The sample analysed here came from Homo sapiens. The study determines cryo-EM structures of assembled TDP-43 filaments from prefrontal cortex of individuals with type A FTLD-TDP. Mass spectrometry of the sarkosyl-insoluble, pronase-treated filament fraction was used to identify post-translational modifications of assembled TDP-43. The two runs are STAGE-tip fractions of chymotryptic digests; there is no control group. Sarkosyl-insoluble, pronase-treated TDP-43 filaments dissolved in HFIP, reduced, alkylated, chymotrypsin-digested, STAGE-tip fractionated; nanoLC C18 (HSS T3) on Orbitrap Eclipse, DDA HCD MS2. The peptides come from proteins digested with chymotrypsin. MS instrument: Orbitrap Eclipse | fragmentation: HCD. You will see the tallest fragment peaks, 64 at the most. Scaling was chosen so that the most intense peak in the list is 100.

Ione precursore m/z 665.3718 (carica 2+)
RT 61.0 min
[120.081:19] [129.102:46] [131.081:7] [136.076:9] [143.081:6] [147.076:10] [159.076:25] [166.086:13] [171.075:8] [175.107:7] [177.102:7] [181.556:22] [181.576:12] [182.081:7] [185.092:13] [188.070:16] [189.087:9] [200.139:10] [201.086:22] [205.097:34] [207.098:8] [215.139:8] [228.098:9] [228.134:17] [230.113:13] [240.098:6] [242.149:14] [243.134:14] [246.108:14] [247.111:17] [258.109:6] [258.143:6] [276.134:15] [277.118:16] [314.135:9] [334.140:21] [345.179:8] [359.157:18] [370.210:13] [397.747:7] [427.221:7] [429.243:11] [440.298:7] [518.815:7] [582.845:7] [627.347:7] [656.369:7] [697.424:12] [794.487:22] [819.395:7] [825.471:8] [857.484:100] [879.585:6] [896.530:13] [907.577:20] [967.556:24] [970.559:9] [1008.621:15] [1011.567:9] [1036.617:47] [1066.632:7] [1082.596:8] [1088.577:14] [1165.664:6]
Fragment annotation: 189.087 = y2-H2O | 207.098 = y2 | 242.149 = b3 | 246.108 = y3-H2O | 345.179 = y4-H2O | 656.369 = parent-H2O^2 | 697.424 = b7 | 825.471 = b8 | 896.530 = b9 | 967.556 = b10 | 1066.632 = b11 | 1088.577 = y11
Potential peptides:
* AGLVEKVQAAVGTS, probability 0.99
Modifications: none | Cleavages seen: 7 of 13 | Protein: Apolipoprotein E (APOE, P02649) | Organism: Homo sapiens | Measured neutral mass: 1328.729 Da | Residues whose order the peaks leave open: A1-L3, V4-V7, T13-S14